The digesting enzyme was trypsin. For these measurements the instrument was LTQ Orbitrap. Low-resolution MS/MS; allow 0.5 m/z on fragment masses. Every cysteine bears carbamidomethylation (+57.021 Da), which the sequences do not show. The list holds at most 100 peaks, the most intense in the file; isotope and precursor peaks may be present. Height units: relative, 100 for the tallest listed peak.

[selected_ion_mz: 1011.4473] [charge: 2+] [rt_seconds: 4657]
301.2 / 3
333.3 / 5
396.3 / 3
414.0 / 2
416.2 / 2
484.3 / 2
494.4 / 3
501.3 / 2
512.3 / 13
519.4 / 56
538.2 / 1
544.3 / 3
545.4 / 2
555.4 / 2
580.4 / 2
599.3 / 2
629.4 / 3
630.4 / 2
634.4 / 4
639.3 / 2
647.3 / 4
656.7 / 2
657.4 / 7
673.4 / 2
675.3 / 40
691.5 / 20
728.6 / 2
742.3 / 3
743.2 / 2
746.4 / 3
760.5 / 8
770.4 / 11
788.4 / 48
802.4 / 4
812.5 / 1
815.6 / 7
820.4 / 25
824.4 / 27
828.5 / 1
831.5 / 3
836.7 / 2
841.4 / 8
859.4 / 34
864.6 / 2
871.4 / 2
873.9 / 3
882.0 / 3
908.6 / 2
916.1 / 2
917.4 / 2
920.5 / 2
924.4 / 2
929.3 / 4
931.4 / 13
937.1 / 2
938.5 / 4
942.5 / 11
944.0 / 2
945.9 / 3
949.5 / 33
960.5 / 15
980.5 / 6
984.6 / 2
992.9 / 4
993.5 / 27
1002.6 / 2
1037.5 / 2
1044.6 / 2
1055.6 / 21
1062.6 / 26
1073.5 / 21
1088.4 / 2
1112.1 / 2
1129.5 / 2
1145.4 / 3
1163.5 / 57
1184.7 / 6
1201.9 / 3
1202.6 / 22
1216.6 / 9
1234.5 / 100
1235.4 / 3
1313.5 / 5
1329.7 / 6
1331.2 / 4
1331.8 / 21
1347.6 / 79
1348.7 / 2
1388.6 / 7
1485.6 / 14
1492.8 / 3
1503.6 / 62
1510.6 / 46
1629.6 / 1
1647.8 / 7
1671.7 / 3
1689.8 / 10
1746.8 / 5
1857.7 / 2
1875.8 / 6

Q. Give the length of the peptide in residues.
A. The peptide has 18 residues.

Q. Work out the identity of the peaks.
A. 333.3 -> y3; 519.4 -> y4; 634.4 -> y5; 691.5 -> y6; 820.4 -> y7; 949.5 -> y8; 1062.6 -> y9; 1163.5 -> y10; 1234.5 -> y11; 1347.6 -> y12; 1510.6 -> y13; 1647.8 -> y14; 824.4 -> y14^2+; 882.0 -> y15^2+; 945.9 -> y17^2+; 512.3 -> b5; 675.3 -> b6; 788.4 -> b7; 859.4 -> b8; 960.5 -> b9; 1073.5 -> b10; 1202.6 -> b11; 1331.8 -> b12; 1388.6 -> b13; 1503.6 -> b14; 1689.8 -> b15; 1746.8 -> b16; 1875.8 -> b17; 802.4 -> y7-H2O; 931.4 -> y8-H2O; 1044.6 -> y9-H2O; 1145.4 -> y10-H2O; 1216.6 -> y11-H2O; 1329.7 -> y12-H2O; 1492.8 -> y13-H2O; 494.4 -> b5-H2O; 657.4 -> b6-H2O; 770.4 -> b7-H2O; 841.4 -> b8-H2O; 942.5 -> b9-H2O; 1055.6 -> b10-H2O; 1184.7 -> b11-H2O; 1313.5 -> b12-H2O; 1485.6 -> b14-H2O; 1671.7 -> b15-H2O; 647.3 -> a6; 760.5 -> a7; 831.5 -> a8; 1002.6 -> precursor-H2O^2+; 1235.4 -> y11 isotope; 1348.7 -> y12 isotope

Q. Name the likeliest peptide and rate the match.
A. {"MGADHYIATLEEGDWGEK": "near certain"}